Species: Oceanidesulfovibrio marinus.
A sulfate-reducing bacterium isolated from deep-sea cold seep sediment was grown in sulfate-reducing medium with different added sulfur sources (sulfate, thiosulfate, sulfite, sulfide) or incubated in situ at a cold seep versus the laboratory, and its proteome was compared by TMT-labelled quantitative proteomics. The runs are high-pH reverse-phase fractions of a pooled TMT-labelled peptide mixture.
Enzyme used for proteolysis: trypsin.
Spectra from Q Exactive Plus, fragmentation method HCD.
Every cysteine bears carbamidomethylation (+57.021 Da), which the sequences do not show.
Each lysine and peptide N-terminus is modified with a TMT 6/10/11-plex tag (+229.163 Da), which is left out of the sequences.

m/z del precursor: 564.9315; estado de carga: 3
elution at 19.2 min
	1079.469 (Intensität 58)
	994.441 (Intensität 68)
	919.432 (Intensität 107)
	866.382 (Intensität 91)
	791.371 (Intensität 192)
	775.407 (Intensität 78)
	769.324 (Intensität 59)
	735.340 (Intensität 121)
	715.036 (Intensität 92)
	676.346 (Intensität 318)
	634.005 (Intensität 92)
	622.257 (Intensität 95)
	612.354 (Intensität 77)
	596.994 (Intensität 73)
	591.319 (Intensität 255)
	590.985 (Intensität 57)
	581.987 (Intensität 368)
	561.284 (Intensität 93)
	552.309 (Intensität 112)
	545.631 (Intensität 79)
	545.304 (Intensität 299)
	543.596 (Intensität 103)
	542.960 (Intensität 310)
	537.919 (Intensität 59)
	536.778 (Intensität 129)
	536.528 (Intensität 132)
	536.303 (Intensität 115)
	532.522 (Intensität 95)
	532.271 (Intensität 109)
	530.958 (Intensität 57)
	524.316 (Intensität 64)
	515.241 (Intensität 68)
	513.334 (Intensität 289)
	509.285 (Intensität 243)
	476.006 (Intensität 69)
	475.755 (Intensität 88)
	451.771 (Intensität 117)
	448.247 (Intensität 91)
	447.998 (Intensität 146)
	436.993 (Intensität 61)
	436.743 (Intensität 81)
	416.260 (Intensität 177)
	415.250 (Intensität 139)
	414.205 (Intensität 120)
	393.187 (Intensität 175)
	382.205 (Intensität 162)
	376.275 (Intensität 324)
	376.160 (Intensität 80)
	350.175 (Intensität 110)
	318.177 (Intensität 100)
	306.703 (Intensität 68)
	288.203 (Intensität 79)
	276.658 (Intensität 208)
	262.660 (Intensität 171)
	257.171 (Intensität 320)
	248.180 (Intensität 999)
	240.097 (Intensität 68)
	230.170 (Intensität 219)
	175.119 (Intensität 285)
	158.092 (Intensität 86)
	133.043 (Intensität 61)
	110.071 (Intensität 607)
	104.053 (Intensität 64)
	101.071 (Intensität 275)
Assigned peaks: immonium H 110.071, y1 175.119, immonium Q 101.071, whole tag 230.170, b3++ 276.658, y2 393.187, b2 415.250, y5 735.340, b5++ 414.205, b3 552.309, b4++ 350.175, p-CH4SO+++ 543.596, y4 622.257, y6 866.382, y1-NH3 158.092, y2-NH3 376.160, y7 994.441, immonium M 104.053, a3 524.316
Best hit: ANHM[Oxidation]QMLNDW[Dioxidation]R
Estimated probability: 0.90
Mods: oxidation on M4 and dioxidation on W10; Calculated mass: 1691.7711 Da; Explained intensity: 30%; Bonds covered: 8 of 10; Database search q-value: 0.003